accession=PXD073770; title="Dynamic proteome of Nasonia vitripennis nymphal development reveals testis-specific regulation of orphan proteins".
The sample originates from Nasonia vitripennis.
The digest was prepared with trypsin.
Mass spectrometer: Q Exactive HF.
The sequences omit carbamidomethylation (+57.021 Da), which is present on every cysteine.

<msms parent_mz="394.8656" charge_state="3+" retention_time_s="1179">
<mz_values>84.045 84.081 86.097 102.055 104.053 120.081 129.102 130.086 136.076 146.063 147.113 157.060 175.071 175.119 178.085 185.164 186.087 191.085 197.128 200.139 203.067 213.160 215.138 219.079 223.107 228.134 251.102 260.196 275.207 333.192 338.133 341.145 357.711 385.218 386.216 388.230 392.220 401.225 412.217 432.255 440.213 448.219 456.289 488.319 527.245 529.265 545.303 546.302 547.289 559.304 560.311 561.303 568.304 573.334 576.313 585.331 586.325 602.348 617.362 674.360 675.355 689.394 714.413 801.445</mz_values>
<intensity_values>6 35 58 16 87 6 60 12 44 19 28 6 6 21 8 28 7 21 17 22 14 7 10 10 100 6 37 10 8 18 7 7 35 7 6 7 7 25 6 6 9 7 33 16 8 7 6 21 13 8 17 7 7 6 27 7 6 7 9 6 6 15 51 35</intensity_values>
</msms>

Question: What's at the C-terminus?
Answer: K, lysine.

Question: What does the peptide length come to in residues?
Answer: The peptide has 10 residues.

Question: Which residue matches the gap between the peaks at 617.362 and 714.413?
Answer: The residue matching the gap of 97.051 is proline (P), residue mass 97.053.

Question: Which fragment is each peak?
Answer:
ion	m/z
E-H2O immonium	84.045
K-NH3 immonium	84.081
E immonium	102.055
M immonium	104.053
y1-H2O	129.102
y1-NH3	130.086
Y immonium	136.076
y1	147.113
a2	191.085
b2	219.079
y2	275.207
int SYS	338.133
int PEN	341.145
y6^2+	357.711
y7-H2O^2+	392.220
y7^2+	401.225
int PENV	440.213
y4	488.319
int PENVK	568.304
y5	617.362
y6	714.413
y7	801.445

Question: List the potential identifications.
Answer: MSYSPENVKK - very high, 99%

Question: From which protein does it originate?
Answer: Uncharacterized protein (100118244, A0A7M7R0S9), residues 54 to 63.